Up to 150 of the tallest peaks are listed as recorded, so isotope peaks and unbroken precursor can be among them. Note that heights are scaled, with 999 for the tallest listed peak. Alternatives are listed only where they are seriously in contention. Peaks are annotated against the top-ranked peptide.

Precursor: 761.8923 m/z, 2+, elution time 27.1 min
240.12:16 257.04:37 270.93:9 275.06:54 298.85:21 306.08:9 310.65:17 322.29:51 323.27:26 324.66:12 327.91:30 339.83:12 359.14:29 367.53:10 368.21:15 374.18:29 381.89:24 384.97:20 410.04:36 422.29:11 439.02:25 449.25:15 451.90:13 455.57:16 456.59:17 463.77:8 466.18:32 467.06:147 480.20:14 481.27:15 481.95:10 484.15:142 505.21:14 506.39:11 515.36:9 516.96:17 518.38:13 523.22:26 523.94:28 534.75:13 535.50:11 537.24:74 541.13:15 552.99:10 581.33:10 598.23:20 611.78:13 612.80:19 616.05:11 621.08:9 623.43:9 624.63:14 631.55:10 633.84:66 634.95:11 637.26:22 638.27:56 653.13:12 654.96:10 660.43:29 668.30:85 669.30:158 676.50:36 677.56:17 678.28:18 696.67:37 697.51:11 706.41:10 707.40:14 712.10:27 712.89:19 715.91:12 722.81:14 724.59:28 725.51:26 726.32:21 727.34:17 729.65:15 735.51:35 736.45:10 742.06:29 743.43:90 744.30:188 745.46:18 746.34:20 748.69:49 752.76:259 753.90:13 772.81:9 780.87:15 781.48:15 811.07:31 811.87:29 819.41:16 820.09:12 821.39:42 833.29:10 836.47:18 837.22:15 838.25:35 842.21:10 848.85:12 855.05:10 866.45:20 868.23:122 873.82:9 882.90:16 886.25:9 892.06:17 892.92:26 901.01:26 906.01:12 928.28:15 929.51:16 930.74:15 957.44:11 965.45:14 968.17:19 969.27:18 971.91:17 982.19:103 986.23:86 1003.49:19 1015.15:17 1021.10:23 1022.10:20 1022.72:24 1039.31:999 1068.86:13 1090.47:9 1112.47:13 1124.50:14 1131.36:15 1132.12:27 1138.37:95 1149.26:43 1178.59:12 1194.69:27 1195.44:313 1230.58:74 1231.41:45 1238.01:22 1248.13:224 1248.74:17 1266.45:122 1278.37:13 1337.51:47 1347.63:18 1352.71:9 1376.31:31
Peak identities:
275.06	y3
374.18	y4
537.24	y5
668.30	y6
868.23	y8
982.19	y9
1039.31	y10
1138.37	y11
1195.44	y12
598.23	y12++
1266.45	y13
633.84	y13++
1337.51	y14
669.30	y14++
327.91	b4
384.97	b5
484.15	b6
742.06	b9
986.23	b11
1149.26	b12
1376.31	b15
466.18	b6-H2O
467.06	b6-NH3
523.22	b7-H2O
523.94	b7-NH3
637.26	b8-H2O
838.25	b10-NH3
752.76	precursor-H2O++
Putative peptide: GQAAGVGNSIMYVGAK
Confidence in the match: 99%
Other possibilities: n/a
Theoretical neutral mass: 1521.7610 Da; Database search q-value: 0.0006

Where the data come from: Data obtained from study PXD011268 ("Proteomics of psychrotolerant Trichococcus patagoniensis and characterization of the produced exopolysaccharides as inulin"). Biological source: Trichococcus patagoniensis. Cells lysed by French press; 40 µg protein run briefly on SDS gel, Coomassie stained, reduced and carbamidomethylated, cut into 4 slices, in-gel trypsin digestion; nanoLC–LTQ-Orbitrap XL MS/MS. The sample: strain: DSM 18806T; material: cells; treatment: growth at 30 °C; extract: French press lysate, in-gel tryptic digest; fraction: gel slice a. Digestion of the proteins employed trypsin. MS/MS fragmentation: CID. MS2 resolution: low (0.5 m/z tolerance).